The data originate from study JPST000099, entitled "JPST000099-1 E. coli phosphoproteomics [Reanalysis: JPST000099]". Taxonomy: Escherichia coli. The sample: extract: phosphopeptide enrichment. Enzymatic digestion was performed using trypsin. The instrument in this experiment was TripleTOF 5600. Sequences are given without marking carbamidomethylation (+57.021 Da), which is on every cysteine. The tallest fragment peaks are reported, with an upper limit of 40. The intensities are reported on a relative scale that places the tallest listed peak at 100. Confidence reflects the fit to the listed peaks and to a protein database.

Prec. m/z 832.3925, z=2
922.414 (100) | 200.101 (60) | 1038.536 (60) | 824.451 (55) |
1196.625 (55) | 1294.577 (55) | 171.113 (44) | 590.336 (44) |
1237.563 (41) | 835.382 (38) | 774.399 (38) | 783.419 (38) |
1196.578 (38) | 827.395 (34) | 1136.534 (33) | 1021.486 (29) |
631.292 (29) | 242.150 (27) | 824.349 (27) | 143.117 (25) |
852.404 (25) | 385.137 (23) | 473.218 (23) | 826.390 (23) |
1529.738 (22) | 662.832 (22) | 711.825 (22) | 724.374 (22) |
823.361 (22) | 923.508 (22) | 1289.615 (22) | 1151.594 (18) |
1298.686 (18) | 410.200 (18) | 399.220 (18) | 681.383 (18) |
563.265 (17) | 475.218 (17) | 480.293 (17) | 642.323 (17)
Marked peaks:
y5: 631.292
y7: 835.382
y8: 922.414
y9: 1021.486
y11: 1237.563
y12: 1294.577
y13++: 711.825
b2: 171.113
b3: 242.150
y6-H3PO4: 590.336
y9-H3PO4: 923.508
y10-H3PO4: 1038.536
y13-H3PO4++: 662.832
b5-NH3: 410.200
b8-H2O: 724.374
a2: 143.117
prec-H3PO4++: 783.419
What it could be:
#1 GLAQGTDVSFGS(+79.97)FGLK	99%
Modifications: phosphorylation on S12
Molecular formula: C71H111N18O26P
Theoretical neutral mass: 1662.7655 Da
Explained intensity: 50%
Bond coverage: 8 of 15
Protein's organism: Escherichia coli
Neutral mass: 1662.770 Da
Residues whose order the peaks leave open: G1-L2, T6-D7, F10-G11, S12-K16